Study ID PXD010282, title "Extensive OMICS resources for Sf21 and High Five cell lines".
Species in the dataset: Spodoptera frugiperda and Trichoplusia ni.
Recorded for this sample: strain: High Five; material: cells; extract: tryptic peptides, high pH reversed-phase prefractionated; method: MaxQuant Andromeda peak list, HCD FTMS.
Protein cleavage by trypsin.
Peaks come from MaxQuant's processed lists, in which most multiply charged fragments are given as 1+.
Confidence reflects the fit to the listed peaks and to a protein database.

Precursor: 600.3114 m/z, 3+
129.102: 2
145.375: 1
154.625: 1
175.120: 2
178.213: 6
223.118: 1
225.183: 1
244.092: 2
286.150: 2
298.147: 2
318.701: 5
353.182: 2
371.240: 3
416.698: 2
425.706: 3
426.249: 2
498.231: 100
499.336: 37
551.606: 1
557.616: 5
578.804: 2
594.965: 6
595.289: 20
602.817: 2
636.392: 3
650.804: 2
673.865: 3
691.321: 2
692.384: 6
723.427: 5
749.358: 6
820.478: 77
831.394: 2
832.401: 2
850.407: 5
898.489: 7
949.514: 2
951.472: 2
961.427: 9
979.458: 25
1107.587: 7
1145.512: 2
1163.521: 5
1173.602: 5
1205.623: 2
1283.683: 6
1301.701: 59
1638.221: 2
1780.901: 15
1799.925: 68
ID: REPDPPGTEPSHPVRK
Reliability: firm
Calculated monoisotopic mass: 1797.9122 Da
Precursor error: +0.1 ppm
Matched intensity: 73%
Backbone bonds with an ion: 10 of 15
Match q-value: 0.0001
Observed mass: 1797.912 Da
Fragment ions: 129.102: y1-H2O+; 286.150: b2+; 298.147: b5++; 318.701: y5++; 353.182: PPGT internal; 416.698: b8-H2O++; 425.706: b8++; 498.231: b4+; 499.336: y4+; 595.289: b5+; 602.817: y11++; 636.392: y5+; 650.804: b12++; 723.427: y6+; 749.358: b7+; 820.478: y7+; 832.401: b8-H2O+; 850.407: b8+; 949.514: y8+; 961.427: b9-H2O+; 979.458: b9+; 1107.587: y10+; 1145.512: b11-H2O+; 1163.521: b11+; 1283.683: y12-H2O+; 1301.701: y12+